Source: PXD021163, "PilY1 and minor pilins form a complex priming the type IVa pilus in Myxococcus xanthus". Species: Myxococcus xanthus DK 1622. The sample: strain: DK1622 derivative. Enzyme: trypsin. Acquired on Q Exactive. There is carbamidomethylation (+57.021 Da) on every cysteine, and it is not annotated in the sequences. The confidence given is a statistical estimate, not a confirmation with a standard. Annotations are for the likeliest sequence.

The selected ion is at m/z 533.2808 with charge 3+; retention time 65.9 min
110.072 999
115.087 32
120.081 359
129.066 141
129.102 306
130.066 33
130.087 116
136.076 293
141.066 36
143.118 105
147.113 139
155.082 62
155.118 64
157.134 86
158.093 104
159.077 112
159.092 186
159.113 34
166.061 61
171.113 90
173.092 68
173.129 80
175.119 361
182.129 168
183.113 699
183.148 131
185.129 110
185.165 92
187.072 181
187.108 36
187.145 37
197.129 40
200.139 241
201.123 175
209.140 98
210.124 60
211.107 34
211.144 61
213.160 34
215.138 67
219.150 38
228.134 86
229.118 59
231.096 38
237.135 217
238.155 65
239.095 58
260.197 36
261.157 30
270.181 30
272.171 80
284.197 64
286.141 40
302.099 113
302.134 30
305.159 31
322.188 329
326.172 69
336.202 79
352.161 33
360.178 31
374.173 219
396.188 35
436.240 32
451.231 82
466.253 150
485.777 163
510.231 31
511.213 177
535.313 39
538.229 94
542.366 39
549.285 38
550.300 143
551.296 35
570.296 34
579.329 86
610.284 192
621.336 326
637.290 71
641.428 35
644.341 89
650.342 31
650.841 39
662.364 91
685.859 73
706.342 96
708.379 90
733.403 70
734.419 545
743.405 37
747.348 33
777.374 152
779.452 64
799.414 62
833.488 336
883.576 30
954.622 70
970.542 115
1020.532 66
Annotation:
175.119	y1
322.188	y2
451.231	y3
550.300	y4
621.336	y5
734.419	y6
833.488	y7
970.542	y8
485.777	y8(2+)
535.313	y9(2+)
650.342	y11(2+)
685.859	y12(2+)
228.134	b2
158.093	y1-NH3
305.159	y2-NH3
210.124	b2-H2O
211.107	b2-NH3
396.188	b4-H2O
511.213	b5-H2O
610.284	b6-H2O
747.348	b7-H2O
374.173	b7-H2O(2+)
200.139	a2
143.118	int. VA-CO
157.134	int. LA-CO
159.077	int. AD-CO
171.113	int. VA
185.129	int. LA
185.165	int. VL-CO
187.072	int. AD
201.123	int. VE-CO
209.140	int. VH-CO
213.160	int. VL
229.118	int. VE
237.135	int. VH
284.197	int. VLA
286.141	int. VAD
302.099	int. ADD
336.202	int. VHV
352.161	int. DVH
110.072	H immonium
120.081	F immonium
650.841	y11(2+) 13C
ID: QVADDVHVLAVEFR
Est. probability: 99%
Formula: C71H112N20O22; Explained intensity: 58%; Backbone bonds with an ion: 11 of 13; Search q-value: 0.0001; Protein: DUF4336 domain-containing protein (MXAN_6654, Q1CXV2); Residues: 4-17; Species: Myxococcus xanthus; Precursor neutral mass: 1596.821 Da